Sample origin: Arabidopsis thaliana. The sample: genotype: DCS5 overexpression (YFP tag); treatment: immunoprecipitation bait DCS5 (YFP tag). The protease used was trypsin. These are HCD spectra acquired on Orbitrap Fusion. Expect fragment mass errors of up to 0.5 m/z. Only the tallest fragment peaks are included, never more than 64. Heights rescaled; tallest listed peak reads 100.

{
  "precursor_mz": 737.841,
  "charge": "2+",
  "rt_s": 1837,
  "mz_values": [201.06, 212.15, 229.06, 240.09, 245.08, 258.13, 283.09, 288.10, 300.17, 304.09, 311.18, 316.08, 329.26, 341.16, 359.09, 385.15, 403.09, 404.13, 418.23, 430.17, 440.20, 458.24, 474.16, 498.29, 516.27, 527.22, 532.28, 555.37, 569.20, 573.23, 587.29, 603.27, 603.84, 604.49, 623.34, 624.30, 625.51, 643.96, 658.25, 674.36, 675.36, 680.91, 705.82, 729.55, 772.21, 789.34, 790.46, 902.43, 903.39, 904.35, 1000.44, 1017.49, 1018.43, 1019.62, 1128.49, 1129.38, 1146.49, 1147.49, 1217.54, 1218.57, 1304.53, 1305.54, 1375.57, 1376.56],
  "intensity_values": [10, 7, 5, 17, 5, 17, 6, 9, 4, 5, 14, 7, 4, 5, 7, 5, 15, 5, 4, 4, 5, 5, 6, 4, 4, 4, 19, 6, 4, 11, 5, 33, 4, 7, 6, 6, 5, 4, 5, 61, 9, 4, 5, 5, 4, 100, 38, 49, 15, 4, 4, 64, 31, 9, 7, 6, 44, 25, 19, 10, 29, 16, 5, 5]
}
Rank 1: VASAEDIDAANNER [0.99]
PTMs: none | Observed mass: 1473.667 Da | Specificity: one end was not made by the enzyme
Annotation:
mz,ion
240.09,b3-H2O
258.13,b3
304.09,y2
311.18,b4-H2O
329.26,b4
418.23,y3
430.17,a5
440.20,b5-H2O
458.24,b5
532.28,y4
555.37,b6-H2O
573.23,b6
603.27,y5
674.36,y6
675.36,y6 13C
789.34,y7
790.46,y7 13C
902.43,y8
903.39,y8 13C
1000.44,y9-NH3
1017.49,y9
1018.43,y9 13C
1128.49,y10-H2O
1146.49,y10
1147.49,y10 13C
1217.54,y11
1218.57,y11 13C
1304.53,y12
1305.54,y12 13C
1375.57,y13
1376.56,y13 13C